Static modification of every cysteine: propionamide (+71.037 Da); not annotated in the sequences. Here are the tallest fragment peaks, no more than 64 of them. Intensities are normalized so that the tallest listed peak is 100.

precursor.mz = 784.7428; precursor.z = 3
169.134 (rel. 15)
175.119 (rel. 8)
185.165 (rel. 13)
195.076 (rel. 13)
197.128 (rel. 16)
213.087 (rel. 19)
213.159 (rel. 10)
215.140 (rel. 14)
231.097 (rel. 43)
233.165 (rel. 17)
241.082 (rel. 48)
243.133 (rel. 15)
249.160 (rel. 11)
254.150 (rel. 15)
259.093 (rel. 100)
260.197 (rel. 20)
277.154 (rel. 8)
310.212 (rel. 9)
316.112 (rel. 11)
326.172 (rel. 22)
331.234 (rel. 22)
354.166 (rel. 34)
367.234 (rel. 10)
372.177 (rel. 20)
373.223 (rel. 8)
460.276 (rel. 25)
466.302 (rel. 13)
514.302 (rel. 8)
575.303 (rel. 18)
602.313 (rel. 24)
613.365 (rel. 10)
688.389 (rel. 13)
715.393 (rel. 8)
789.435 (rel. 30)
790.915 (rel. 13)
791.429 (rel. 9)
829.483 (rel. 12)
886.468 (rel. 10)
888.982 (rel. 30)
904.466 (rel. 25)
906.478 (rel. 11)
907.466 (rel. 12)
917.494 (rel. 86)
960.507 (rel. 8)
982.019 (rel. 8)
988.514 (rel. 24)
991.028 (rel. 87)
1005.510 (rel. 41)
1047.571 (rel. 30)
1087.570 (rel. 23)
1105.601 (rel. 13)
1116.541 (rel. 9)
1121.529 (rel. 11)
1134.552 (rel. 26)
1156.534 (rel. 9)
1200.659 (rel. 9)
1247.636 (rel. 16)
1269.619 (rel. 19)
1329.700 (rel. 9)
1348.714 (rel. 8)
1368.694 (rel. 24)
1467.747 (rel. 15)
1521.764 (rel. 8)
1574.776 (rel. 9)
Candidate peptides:
- EEIFGPVLVVLETDTLDEAIK and a sodium ion in place of a proton (+21.982 Da), position not fixed by the fragments | highly likely
Observed mass: 2351.207 Da
Interpreted peaks: 169.134 = PV-CO internal, 185.165 = VL-CO internal, 197.128 = PV internal, 213.159 = VL internal, 215.140 = TL internal, 231.097 = a2+, 241.082 = b2-H2O+, 243.133 = EI internal, 254.150 = GPV internal, 259.093 = b2+, 260.197 = y2+, 310.212 = PVL internal, 316.112 = DEA internal, 331.234 = y3+, 354.166 = b3-H2O+, 367.234 = GPVL internal, 372.177 = b3+, 460.276 = y4+, 575.303 = y5+, 688.389 = y6+, 789.435 = y7+, 888.982 = y16++, 904.466 = y8+, 917.494 = y17++, 982.019 = y18-H2O++, 991.028 = y18++, 1005.510 = y9+, 1047.571 = y19++, 1156.534 = y10+, 1269.619 = y11+, 1329.700 = b12-H2O+, 1368.694 = y12+, 1467.747 = y13+

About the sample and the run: The sample under study is from Bos taurus. Experimental condition: strain: German Holstein; material: kidney cortex and medulla; medium: total mixed ration, 15% crude protein. The proteins underwent trypsin digestion. Acquisition was done on Q Exactive HF.